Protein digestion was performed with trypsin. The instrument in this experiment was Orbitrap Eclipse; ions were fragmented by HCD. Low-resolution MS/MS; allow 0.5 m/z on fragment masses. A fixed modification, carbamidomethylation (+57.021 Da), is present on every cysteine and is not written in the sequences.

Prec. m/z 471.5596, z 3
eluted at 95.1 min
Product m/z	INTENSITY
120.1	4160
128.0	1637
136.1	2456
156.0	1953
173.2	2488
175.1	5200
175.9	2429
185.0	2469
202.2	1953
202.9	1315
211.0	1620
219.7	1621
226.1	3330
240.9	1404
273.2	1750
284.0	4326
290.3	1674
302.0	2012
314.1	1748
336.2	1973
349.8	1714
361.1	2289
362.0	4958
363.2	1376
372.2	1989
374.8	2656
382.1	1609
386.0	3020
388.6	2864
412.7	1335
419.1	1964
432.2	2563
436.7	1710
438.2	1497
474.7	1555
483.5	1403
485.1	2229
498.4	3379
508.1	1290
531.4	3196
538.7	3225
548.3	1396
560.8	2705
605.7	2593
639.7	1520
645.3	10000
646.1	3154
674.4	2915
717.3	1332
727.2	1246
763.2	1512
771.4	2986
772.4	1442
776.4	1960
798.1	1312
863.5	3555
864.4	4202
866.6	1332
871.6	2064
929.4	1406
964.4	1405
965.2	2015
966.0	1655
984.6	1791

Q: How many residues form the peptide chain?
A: Number of residues: 12.

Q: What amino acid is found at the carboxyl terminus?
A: R (arginine).

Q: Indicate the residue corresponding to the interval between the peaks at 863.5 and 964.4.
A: The two peaks differ by 100.9; this matches threonine (T), residue mass 101.0.

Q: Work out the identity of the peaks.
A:
175.1 y(1)
361.1 y(3)
498.4 y(4)
645.3 y(5)
776.4 y(6)
863.5 y(7)
964.4 y(8)
432.2 y(7)(2+) or b(4)-17
120.1 imm. F

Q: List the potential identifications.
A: DSVFTSMFHSVR (0.99)

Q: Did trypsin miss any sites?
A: Missed sites: 0.

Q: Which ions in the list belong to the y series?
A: y1, y3, y4, y5, y6, y7 and y8.

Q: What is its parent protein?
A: Unhealthy ribosome biogenesis protein 2 homolog (URB2, Q14146), residues 1196 to 1207.